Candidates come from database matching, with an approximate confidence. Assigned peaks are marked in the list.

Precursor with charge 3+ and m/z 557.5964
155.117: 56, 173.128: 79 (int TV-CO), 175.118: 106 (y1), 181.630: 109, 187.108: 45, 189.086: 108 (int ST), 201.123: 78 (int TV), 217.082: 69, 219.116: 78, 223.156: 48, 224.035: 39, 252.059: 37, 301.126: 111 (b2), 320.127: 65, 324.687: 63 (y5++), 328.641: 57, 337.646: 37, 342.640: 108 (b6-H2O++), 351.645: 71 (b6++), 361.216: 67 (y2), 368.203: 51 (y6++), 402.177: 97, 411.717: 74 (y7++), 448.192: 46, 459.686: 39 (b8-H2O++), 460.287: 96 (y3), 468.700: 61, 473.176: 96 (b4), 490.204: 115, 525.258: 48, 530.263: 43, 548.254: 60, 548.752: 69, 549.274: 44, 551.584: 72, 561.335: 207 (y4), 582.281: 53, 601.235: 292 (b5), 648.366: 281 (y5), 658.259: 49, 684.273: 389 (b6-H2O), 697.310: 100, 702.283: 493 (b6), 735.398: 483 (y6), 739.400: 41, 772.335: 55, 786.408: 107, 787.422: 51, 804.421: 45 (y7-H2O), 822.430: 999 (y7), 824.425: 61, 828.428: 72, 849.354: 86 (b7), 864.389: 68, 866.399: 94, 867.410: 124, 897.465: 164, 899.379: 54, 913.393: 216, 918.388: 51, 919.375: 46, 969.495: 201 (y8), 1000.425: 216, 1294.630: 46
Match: HYGDQTFSSSTVK[Carboxymethyl]R
Match probability: 0.75
Observed mass: 1669.767 Da

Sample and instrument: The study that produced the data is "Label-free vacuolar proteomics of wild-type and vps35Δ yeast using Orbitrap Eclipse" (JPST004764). The sample derives from Saccharomyces cerevisiae. Sample conditions: strain: BY4741; material: isolated vacuoles; genotype: vps35 deletion; time: stationary phase. Proteins were cut into peptides with trypsin. Fragmentation: HCD; instrument: Orbitrap Eclipse.